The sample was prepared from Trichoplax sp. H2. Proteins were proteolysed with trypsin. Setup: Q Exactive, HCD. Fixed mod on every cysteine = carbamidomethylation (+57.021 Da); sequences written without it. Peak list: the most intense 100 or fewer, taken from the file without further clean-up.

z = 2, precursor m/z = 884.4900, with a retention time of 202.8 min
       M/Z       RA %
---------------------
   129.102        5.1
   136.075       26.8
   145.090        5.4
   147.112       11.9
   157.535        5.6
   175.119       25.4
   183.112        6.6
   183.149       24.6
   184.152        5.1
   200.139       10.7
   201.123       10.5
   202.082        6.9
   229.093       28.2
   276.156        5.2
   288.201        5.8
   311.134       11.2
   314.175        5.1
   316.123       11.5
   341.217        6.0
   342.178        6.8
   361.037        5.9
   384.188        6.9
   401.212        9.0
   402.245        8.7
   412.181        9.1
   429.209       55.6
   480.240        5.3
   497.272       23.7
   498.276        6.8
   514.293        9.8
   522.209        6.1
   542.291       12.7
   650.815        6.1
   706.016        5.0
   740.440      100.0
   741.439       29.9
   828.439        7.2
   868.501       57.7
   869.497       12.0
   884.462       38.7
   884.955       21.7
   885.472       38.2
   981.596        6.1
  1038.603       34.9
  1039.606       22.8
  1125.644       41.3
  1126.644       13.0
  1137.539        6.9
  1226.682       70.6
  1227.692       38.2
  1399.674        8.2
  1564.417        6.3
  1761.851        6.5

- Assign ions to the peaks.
  175.12,y(1)
183.11,b(2)-H2O
201.12,b(2)
202.08,int. SN
229.09,int. NN
288.20,y(2)
316.12,int. SNN
342.18,int. NNI
401.21,a(4)
402.25,y(3)
412.18,b(4)-NH3
429.21,b(4)
514.29,a(5)
542.29,b(5)
740.44,y(6)
741.44,y(6) isotope
868.50,y(7)
1038.60,y(9)
1039.61,y(9) isotope
1125.64,y(10)
1126.64,y(10) isotope
1226.68,y(11)
1227.69,y(11) isotope

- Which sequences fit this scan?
  ISNNITSGIQPIQNLR
Confidence in the match: 99%

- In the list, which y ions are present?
  y1, y2, y3, y6, y7, y9, y10 and y11.

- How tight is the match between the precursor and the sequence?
  m/z (calc) = 884.4892; error = +0.9 ppm.

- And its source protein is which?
  maleylacetoacetate isomerase (TRIADDRAFT_32265, B3SAD2, Trichoplax adhaerens), residues 97 to 112.

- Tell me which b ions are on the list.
  b2, b4 and b5.